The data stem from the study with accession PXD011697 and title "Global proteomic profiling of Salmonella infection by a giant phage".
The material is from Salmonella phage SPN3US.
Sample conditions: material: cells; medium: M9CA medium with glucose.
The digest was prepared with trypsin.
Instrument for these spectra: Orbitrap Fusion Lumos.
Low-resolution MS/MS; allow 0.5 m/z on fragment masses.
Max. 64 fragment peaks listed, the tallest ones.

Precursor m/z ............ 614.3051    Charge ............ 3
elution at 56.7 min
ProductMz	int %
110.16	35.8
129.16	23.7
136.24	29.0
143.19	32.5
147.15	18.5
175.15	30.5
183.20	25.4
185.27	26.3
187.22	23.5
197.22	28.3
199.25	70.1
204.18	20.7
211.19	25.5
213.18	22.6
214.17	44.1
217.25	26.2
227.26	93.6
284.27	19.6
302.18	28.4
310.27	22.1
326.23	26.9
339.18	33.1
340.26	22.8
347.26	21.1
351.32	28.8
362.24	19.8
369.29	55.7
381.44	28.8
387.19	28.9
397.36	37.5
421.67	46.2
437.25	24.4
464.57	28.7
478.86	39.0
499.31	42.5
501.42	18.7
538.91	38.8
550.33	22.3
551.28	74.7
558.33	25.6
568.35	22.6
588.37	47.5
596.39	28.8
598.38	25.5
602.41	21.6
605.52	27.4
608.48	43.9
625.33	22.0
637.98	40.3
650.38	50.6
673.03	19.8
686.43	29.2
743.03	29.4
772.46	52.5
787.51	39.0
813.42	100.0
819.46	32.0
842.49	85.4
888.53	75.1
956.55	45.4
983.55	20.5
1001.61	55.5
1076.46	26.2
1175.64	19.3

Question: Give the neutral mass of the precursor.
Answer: 1839.893 Da = 3 × (m/z − 1.00728).

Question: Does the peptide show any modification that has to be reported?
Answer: Yes (oxidation on M7).

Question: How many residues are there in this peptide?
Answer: A total of 18 residues.

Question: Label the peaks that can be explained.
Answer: y(1) at 147.15 | y(4) at 362.24 | y(5) at 499.31 | y(6) at 598.38 | y(8) at 842.49 | y(9) at 956.55 | y(9)++ at 478.86 | y(13)++ at 673.03 | b(6) at 568.35 | b(8) at 772.46 | y(1)-H2O at 129.16 | b(6)-H2O at 550.33 | parent-H2O+++ at 608.48 | immonium H at 110.16

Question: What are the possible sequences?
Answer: NPEGVAM[Oxidation]GINPFVHGSAK
Assignment confidence: 99%
Close rivals: -

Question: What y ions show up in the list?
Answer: y1, y4, y5, y6, y8, y9 and y13.